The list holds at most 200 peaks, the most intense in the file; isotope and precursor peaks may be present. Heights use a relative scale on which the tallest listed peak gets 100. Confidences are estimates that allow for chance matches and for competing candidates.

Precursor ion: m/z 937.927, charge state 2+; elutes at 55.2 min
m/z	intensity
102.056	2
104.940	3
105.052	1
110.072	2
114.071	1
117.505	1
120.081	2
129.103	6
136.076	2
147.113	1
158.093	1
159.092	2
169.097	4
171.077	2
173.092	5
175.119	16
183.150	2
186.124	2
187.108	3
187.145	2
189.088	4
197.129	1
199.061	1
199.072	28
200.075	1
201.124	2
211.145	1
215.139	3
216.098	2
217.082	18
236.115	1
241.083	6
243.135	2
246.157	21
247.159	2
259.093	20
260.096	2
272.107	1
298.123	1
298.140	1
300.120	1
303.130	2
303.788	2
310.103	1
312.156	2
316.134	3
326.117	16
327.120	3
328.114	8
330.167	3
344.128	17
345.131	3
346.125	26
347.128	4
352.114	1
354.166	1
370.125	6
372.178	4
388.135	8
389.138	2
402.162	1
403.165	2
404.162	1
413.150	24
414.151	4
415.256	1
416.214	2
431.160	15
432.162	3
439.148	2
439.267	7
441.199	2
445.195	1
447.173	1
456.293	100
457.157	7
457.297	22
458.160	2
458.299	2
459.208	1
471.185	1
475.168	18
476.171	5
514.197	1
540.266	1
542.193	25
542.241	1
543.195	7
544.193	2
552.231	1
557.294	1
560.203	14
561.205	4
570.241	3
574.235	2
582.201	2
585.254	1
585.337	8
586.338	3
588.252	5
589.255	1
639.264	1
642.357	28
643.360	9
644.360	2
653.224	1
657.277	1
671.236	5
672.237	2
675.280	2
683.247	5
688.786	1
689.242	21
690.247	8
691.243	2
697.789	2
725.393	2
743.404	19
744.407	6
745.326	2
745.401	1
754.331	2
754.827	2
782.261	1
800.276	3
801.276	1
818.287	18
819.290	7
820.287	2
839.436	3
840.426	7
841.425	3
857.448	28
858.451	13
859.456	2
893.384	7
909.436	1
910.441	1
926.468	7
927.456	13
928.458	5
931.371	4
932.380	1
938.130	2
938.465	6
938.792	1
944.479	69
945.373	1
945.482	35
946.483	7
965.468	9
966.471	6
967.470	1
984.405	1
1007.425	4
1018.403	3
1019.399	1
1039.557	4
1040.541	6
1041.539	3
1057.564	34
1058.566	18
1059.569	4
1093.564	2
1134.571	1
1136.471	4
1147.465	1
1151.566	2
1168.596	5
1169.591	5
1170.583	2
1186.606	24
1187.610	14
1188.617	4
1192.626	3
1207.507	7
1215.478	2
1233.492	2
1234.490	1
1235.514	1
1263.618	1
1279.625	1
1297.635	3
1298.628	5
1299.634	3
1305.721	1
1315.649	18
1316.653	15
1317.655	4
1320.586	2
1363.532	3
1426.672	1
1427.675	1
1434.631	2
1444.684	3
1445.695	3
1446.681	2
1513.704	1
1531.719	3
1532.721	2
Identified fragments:
mz,ion
175.12,y1
246.16,y2
456.29,y4
585.34,y5
642.36,y6
743.40,y7
857.45,y8
944.48,y9
1057.56,y10
1186.61,y11
1315.65,y12
1444.68,y13
1531.72,y14
344.13,b3
431.16,b4
560.20,b5
689.24,b6
818.29,b7
931.37,b8
1018.40,b9
1233.49,b11
158.09,y1-NH3
439.27,y4-NH3
725.39,y7-H2O
839.44,y8-H2O
840.43,y8-NH3
926.47,y9-H2O
927.46,y9-NH3
1039.56,y10-H2O
1040.54,y10-NH3
1168.60,y11-H2O
1297.64,y12-H2O
1298.63,y12-NH3
1426.67,y13-H2O
1427.68,y13-NH3
1513.70,y14-H2O
326.12,b3-H2O
413.15,b4-H2O
542.19,b5-H2O
671.24,b6-H2O
800.28,b7-H2O
1215.48,b11-H2O
316.13,a3
403.17,a4
169.10,internal VS-H2O
183.15,internal PI-CO
187.11,internal VS
189.09,internal SE-CO
199.07,internal SE-H2O
201.12,internal TV
211.15,internal PI
215.14,internal EL-CO
216.10,internal NT
217.08,internal SE
241.08,internal EE-H2O
243.14,internal EL
259.09,internal EE
303.13,internal SNT
312.16,internal ELS-H2O
328.11,internal SEE-H2O
330.17,internal ELS
346.13,internal SEE
354.17,internal EEL-H2O
370.13,internal EEE-H2O
372.18,internal EEL
388.14,internal EEE
402.16,internal NTGE
416.21,internal LSNT
445.20,internal VSEE
459.21,internal EELS
475.17,internal SEEE
102.06,immonium E
200.08,internal SE-H2O isotope
247.16,y2 isotope
260.10,internal EE isotope
327.12,b3-H2O isotope
345.13,b3 isotope
347.13,internal SEE isotope
389.14,internal EEE isotope
414.15,b4-H2O isotope
432.16,b4 isotope
457.30,y4 isotope
458.30,y4 2nd isotope
476.17,internal SEEE isotope
543.20,b5-H2O isotope
561.21,b5 isotope
586.34,y5 isotope
643.36,y6 isotope
644.36,y6 2nd isotope
672.24,b6-H2O isotope
690.25,b6 isotope
744.41,y7 isotope
801.28,b7-H2O isotope
819.29,b7 isotope
820.29,b7 2nd isotope
841.43,y8-NH3 isotope
858.45,y8 isotope
859.46,y8 2nd isotope
928.46,y9-NH3 isotope
932.38,b8 isotope
945.48,y9 isotope
946.48,y9 2nd isotope
1019.40,b9 isotope
1041.54,y10-NH3 isotope
1058.57,y10 isotope
1059.57,y10 2nd isotope
1169.59,y11-H2O isotope
1187.61,y11 isotope
1188.62,y11 2nd isotope
1234.49,b11 isotope
1299.63,y12-NH3 isotope
1316.65,y12 isotope
1317.66,y12 2nd isotope
1445.70,y13 isotope
1532.72,y14 isotope
Rank 1: C[Pyro-carbamidomethyl]TVSEEELSNTGEPIAR (likely)

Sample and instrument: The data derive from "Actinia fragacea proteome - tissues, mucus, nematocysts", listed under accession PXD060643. Organism(s): Actinia fragacea. Sample details: extract: SDT buffer protein extract, trypsin digest. Proteins were subjected to digestion with trypsin. The measurements used Q Exactive HF as the mass spectrometer and HCD for fragmentation.